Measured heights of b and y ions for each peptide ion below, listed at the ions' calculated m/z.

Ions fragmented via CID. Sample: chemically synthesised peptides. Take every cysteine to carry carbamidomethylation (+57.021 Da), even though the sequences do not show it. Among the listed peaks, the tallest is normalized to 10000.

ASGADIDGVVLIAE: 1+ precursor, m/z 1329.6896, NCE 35
(515.246,100) = b6
(630.273,200) = b7
(700.424,200) = y7
(786.363,1200) = b9
(885.431,2100) = b10
(998.515,5200) = b11
(1111.599,10000) = b12
(1182.636,4700) = b13

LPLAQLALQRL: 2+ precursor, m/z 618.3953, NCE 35
(211.144,728) = b2
(288.203,545) = y2
(324.228,364) = b3
(395.265,728) = b4
(416.262,1637) = y3
(421.266,182) = y7++
(456.785,364) = y8++
(513.327,364) = y9++
(523.324,2546) = b5
(529.346,3999) = y4
(552.848,5093) = b10++
(561.853,4363) = y10++
(600.383,10000) = y5
(636.408,1091) = b6
(707.445,1455) = b7
(713.467,2363) = y6
(820.529,728) = b8
(841.525,2363) = y7
(912.562,2910) = y8
(948.588,545) = b9
(1025.647,1455) = y9
(1122.699,364) = y10

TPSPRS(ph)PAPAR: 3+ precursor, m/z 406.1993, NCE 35
(172.108,509) = y3++
(175.119,509) = y1
(199.108,4408) = b2
(207.627,170) = y4++
(256.153,3220) = y5++
(270.150,339) = b5++
(286.140,339) = b3
(343.209,6275) = y3
(353.650,5087) = b6++
(383.193,339) = b4
(414.246,339) = y4
(417.703,1017) = y7++
(437.695,1187) = b8++
(466.229,4408) = y8++
(509.745,10000) = y9++
(511.299,6105) = y5
(521.740,339) = b10++
(539.294,339) = b5
(558.271,3390) = y10++
(678.297,170) = y6
(706.292,339) = b6

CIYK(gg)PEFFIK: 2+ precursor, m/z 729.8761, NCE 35
(260.197,200) = y2
(274.122,1100) = b2
(388.692,100) = b5++
(390.718,100) = y6++
(407.265,800) = y3
(437.185,1200) = b3
(511.787,600) = y7++
(554.334,1100) = y4
(593.319,5098) = y8++
(600.281,300) = b8++
(649.861,400) = y9++
(656.823,300) = b9++
(679.323,3601) = b4
(683.376,200) = y5
(780.429,10000) = y6
(905.419,400) = b6
(1022.567,2200) = y7
(1052.487,300) = b7
(1185.630,3999) = y8
(1199.555,300) = b8
(1312.639,700) = b9

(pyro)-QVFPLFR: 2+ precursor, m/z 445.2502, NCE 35
(175.119,1300) = y1
(211.108,400) = b2
(266.666,4700) = y4++
(322.187,2400) = y2
(340.200,2100) = y5++
(358.176,5498) = b3
(389.734,400) = y6++
(435.271,3601) = y3
(455.229,1600) = b4
(532.324,10000) = y4
(568.313,1500) = b5
(679.393,300) = y5
(715.381,1100) = b6

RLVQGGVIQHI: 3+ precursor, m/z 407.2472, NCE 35
(132.102,100) = y1
(185.134,200) = b3++
(249.163,1300) = b4++
(255.655,4399) = y4++
(269.161,900) = y2
(270.192,300) = b2
(277.674,800) = b5++
(305.190,1400) = y5++
(306.185,2300) = b6++
(333.700,1300) = y6++
(355.719,5601) = b7++
(362.211,1500) = y7++
(369.261,1100) = b3
(397.219,2700) = y3
(412.261,1000) = b8++
(426.240,200) = y8++
(476.290,900) = b9++
(497.319,1000) = b4
(510.303,10000) = y4
(544.820,1000) = b10++
(554.341,800) = b5
(609.372,1100) = y5
(611.362,4500) = b6
(666.393,300) = y6
(710.431,2900) = b7
(723.415,1000) = y7

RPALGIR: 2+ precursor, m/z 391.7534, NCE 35
(175.119,4900) = y1
(229.658,200) = y4++
(248.156,100) = b5++
(254.161,1899) = b2
(288.203,200) = y2
(313.703,2100) = y6++
(325.198,300) = b3
(345.224,300) = y3
(438.282,800) = b4
(458.309,600) = y4
(495.304,1899) = b5
(529.346,2200) = y5
(608.388,6001) = b6
(626.398,10000) = y6

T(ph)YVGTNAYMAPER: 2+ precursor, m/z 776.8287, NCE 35
(304.162,100) = y2
(345.085,300) = b2
(401.214,10000) = y3
(444.153,2700) = b3
(472.251,7798) = y4
(476.221,200) = y8++
(501.174,300) = b4
(555.256,100) = y10++
(602.222,1000) = b5
(603.292,3301) = y5
(604.790,2000) = y11++
(686.322,500) = y12++
(716.265,200) = b6
(766.355,3601) = y6
(787.302,200) = b7
(837.392,1400) = y7
(951.435,1700) = y8
(1052.483,700) = y9
(1081.406,1000) = b9
(1109.504,5801) = y10
(1152.443,1200) = b10
(1208.573,900) = y11
(1371.636,200) = y12
(1378.538,200) = b12

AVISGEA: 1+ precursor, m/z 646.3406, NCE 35
(276.119,200) = y3
(284.197,400) = b3
(363.151,1899) = y4
(371.229,1000) = b4
(428.250,900) = b5
(476.235,2700) = y5
(557.293,10000) = b6